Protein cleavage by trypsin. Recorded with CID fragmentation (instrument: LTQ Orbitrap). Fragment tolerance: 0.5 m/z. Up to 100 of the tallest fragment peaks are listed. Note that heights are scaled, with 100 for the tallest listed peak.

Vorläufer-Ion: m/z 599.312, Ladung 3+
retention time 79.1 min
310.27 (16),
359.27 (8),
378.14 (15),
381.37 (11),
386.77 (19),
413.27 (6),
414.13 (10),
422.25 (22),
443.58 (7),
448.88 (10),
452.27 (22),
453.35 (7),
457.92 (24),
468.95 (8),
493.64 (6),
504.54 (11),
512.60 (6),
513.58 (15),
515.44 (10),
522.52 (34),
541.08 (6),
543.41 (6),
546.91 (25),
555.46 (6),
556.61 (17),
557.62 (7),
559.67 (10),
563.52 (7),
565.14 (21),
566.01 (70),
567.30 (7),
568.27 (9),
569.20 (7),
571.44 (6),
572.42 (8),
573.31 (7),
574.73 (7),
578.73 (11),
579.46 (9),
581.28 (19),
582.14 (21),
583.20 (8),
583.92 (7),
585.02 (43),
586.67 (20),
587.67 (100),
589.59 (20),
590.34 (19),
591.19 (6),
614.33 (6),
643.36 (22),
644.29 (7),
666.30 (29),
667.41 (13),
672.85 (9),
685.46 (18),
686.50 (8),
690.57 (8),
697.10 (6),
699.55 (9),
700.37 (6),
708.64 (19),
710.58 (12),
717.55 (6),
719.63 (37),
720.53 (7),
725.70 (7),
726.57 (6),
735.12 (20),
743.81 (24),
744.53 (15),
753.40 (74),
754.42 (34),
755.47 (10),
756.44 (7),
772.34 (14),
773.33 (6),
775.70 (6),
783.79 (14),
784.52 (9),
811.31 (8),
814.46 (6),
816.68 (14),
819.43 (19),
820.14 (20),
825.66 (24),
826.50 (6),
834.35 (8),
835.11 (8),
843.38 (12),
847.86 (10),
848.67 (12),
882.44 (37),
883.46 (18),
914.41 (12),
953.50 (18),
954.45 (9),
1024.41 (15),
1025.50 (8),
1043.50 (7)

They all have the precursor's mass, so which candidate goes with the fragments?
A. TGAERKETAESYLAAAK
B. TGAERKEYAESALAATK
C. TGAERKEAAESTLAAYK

C fits best. Matching the b and y ions to the spectrum gives 13 for A, 14 for B and 30 for C.

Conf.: high
Assigned peaks: 310.27 = y_2+ | 452.27 = y_4+ | 666.30 = y_6+ | 753.40 = y_7+ | 882.44 = y_8+ | 953.50 = y_9+ | 719.63 = y_13++ | 783.79 = y_14++ | 819.43 = y_15++ | 847.86 = y_16++ | 643.36 = b_6+ | 772.34 = b_7+ | 386.77 = b_7++ | 843.38 = b_8+ | 422.25 = b_8++ | 914.41 = b_9+ | 457.92 = b_9++ | 1043.50 = b_10+ | 522.52 = b_10++ | 566.01 = b_11++ | 672.85 = b_13++ | 708.64 = b_14++ | 743.81 = b_15++ | 825.66 = b_16++ | 448.88 = b_9-H2O++ or b_13+++ | 453.35 = y_4+ 13C | 644.29 = b_6+ 13C | 667.41 = y_6+ 13C | 754.42 = y_7+ 13C | 773.33 = b_7+ 13C | 883.46 = y_8+ 13C | 954.45 = y_9+ 13C